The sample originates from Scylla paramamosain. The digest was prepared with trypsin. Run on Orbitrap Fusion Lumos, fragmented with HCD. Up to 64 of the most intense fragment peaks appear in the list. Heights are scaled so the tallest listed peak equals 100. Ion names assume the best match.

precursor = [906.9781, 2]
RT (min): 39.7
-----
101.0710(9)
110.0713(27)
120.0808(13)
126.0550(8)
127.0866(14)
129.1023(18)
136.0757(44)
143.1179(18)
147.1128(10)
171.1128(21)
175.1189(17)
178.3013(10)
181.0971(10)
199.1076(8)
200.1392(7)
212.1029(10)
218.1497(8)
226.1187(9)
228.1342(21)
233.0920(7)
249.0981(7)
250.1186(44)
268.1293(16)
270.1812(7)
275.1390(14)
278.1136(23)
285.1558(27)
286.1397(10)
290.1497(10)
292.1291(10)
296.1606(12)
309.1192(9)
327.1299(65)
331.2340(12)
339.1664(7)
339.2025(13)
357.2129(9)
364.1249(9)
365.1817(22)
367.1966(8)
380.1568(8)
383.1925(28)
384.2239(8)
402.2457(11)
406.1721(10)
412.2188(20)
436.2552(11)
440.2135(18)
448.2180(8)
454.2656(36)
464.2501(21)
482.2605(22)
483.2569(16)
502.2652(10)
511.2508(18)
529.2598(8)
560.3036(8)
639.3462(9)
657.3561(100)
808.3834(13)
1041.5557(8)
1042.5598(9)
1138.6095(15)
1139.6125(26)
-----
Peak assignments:
y1 +K	147.1128
y2 +A	218.1497
y3 +L	331.2340
y6 +GGD	560.3036
y7 +P	657.3561
y11	1041.5557
y12 +P	1138.6095
b3 +VGI	270.1812
b4 +N	384.2239
y2-H2O	200.1392
y7-H2O	639.3462
b4-NH3	367.1966
a2	129.1023
int. PGG	212.1029
int. PTS-H2O	268.1293
int. GIN	285.1558
int. PTS	286.1397
int. PPT	296.1606
int. PGGD	327.1299
int. PPTS	383.1925
int. NYQ	406.1721
int. PGGDL	440.2135
int. GINY	448.2180
int. PPTSV	482.2605
int. PGGDLA	511.2508
imm(Q)	101.0710
imm(Y)	136.0757
y11 M+1	1042.5598
Match: VGINYQPPTSVPGGDLAK - 99%
Explained intensity: 49%
Cleavages seen: 9 of 17
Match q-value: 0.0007
Order not fixed by the main ion series: V1-I3, Y5-Q6, P8-V11, G13-D15